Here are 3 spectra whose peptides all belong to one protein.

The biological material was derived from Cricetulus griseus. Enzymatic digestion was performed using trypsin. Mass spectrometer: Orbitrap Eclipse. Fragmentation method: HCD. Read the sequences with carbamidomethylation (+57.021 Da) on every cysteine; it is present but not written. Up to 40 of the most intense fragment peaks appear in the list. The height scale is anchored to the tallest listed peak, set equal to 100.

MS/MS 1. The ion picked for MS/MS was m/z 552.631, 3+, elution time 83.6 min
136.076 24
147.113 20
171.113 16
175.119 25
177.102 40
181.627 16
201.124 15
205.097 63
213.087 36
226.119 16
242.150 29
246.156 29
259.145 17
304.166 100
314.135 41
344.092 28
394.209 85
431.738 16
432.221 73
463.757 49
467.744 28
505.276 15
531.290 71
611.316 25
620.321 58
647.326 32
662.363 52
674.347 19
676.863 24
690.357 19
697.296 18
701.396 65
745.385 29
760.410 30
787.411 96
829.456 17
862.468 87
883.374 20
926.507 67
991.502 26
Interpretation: GFVLPDTPQGLVGEAR (prob. 0.99)
Fragment matches: 175.119 [y1], 246.156 [y2], 432.221 [y4], 531.290 [y5], 701.396 [y7], 829.456 [y8], 926.507 [y9], 463.757 [y9++], 620.321 [y12++], 676.863 [y13++], 205.097 [b2], 304.166 [b3], 505.276 [y10-H2O++], 611.316 [b6-H2O], 177.102 [a2], 171.113 [internal-GL], 213.087 [internal-PD], 226.119 [internal-PQ], 314.135 [internal-PDT]

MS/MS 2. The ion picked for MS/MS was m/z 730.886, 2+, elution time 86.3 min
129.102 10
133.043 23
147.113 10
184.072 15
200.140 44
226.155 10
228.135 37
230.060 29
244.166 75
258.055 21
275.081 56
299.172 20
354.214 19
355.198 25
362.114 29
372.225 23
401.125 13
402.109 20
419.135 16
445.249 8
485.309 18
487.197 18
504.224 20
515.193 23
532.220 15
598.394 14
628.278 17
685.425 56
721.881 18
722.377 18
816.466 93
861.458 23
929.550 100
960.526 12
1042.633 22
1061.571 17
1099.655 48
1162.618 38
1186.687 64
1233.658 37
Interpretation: CNSGLLMSLIQPK (prob. 0.99)
Fragment matches: 147.113 [y1], 244.166 [y2], 372.225 [y3], 485.309 [y4], 598.394 [y5], 685.425 [y6], 816.466 [y7], 929.550 [y8], 1042.633 [y9], 1099.655 [y10], 1186.687 [y11], 275.081 [b2], 362.114 [b3], 419.135 [b4], 532.220 [b5], 129.102 [y1-H2O], 226.155 [y2-H2O], 354.214 [y3-H2O], 355.198 [y3-NH3], 258.055 [b2-NH3], 401.125 [b4-H2O], 402.109 [b4-NH3], 515.193 [b5-NH3], 628.278 [b6-NH3], 133.043 [a1], 504.224 [a5], 721.881 [precursor-H2O++], 722.377 [precursor-NH3++], 445.249 [internal-LLMS]
Probably mixed in: NLATTVTEEILEK/2 at m/z 730.90, with 228.135 [b2], 299.172 [b3], 861.458 [y7], 960.526 [y8], 1061.571 [y9], 1162.618 [y10], 1233.658 [y11]

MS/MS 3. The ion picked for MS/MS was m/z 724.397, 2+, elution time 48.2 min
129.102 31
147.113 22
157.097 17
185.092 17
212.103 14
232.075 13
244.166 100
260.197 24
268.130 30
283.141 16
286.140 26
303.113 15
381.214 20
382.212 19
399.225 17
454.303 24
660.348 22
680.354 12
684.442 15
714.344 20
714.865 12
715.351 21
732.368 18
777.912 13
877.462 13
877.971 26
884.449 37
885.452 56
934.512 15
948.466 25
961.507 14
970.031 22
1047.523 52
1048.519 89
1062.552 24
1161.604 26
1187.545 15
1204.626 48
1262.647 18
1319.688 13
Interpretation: KSAVTSMATLVDPK (prob. 0.99)
Fragment matches: 147.113 [y1], 244.166 [y2], 961.507 [y9], 1062.552 [y10], 1319.688 [y13], 660.348 [y13++], 1204.626 [b12], 129.102 [y1-H2O]
Probably mixed in: SPTLYGISHDDLK/2 at m/z 723.37, with 185.092 [b2], 260.197 [y2], 286.140 [b3], 399.225 [b4], 714.344 [y6], 884.449 [y8]

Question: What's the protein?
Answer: Endoglin (Eng, A0A8C2MBV1).

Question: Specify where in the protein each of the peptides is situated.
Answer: KSAVTSMATLVDPK (163-176), GFVLPDTPQGLVGEAR (299-314), CNSGLLMSLIQPK (360-372).

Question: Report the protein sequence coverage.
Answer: 43 of 663 residues; coverage 6%.